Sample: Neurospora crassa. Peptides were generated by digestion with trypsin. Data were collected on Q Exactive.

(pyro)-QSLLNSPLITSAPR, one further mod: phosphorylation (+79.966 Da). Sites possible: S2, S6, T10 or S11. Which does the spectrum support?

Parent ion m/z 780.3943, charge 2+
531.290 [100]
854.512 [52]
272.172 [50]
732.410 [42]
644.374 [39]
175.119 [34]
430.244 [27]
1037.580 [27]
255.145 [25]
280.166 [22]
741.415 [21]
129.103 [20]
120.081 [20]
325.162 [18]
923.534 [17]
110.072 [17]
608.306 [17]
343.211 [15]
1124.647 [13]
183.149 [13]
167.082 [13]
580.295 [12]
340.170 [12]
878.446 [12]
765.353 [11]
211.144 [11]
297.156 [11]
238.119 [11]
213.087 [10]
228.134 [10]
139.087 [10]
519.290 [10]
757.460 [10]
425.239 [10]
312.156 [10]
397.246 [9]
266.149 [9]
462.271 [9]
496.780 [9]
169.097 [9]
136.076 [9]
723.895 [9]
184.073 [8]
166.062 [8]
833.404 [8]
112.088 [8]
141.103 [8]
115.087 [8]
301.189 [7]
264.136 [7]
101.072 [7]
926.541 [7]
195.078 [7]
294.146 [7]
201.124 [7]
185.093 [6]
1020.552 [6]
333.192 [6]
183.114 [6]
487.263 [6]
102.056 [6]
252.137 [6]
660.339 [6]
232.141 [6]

Evidence: b3 at 312.156 and b4 at 425.239. Fits S6. Does not fit S2. Modification at S6 explains y5 at 531.290, y6 at 644.374 and y8 at 854.512; modification at T10 does not. The modification must be on S6, not on S11, to fit y5 at 531.290, y6 at 644.374 and y8 at 854.512. The modified residue is S6: (pyro)-QSLLNS(ph)PLITSAPR.

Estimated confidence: high
Assignments: y5 531.290, y8 854.512, y2 272.172, y6 644.374, y1 175.119, y4 430.244, y10-98 1037.580, y2-17 255.145, y9-98 923.534, b6-98 608.306, y3 343.211, internal PL-28 183.149, internal PL 211.144, internal LN 228.134, y10-98^2 519.290, y7 757.460, b4 425.239, b3 312.156, a4 397.246, y9-98^2 462.271, internal AP 169.097, R-17 immonium 112.088, internal AP-28 141.103, Q immonium 101.072, b3-18 294.146, internal SL 201.124, internal SL-18 183.114